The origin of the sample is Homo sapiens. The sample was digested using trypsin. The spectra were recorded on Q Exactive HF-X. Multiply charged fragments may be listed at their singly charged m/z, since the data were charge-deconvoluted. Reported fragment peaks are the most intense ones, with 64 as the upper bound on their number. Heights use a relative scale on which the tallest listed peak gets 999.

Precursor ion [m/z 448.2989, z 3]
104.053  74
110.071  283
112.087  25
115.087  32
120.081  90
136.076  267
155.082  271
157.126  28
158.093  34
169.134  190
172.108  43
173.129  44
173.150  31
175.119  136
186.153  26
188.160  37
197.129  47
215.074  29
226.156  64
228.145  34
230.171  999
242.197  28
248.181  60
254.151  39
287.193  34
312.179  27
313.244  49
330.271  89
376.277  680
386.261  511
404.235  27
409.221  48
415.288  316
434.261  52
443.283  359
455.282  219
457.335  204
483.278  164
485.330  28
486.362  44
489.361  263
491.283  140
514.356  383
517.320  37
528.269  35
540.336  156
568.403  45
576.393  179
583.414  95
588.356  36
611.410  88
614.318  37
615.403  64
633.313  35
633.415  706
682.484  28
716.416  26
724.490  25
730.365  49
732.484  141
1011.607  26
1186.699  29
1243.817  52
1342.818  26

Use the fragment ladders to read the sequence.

For the precursor at m/z 448.2989 in charge state 3+, the neutral mass is 1341.875 Da.

y ions read from the C-terminal end; the starting point is water plus a proton (19.018):
y1 376.277: +357.259 = K(+229.16)
y2 489.361: +113.084 = L/I
y3 576.393: +87.032 = S
y4 633.415: +57.022 = G
y5 732.484: +99.069 = V
y 1243.817: +511.333 = an unresolved gap
From the final y ion to the whole peptide (MH+): 99.07 = V

b series, reading in from the N-terminus, initial value a proton (1.007):
b2 457.335: +456.328 = maybe K(+229.16) + V; order not shown
b3 514.356: +57.021 = G
b4 611.410: +97.054 = P

Between the cleavages of b 457.335 and y 1243.817, by the precursor mass: 357.26 = K(+229.16)

matched_peptide = VK(+229.16)GPVGSLK(+229.16); calculated_mass = 1341.875 Da. The steps do not tell L from I, so the letters chosen there are not shown by the ladders.

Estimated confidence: 99%
Fragment assignments: whole tag 230.171, internal GPV 254.151, y1 376.277, b2 457.335, a3 486.362, y2 489.361, b3 514.356, y3 576.393, a4 583.414, b4 611.410, y4-H2O 615.403, y4 633.415, y5 732.484, y8 1243.817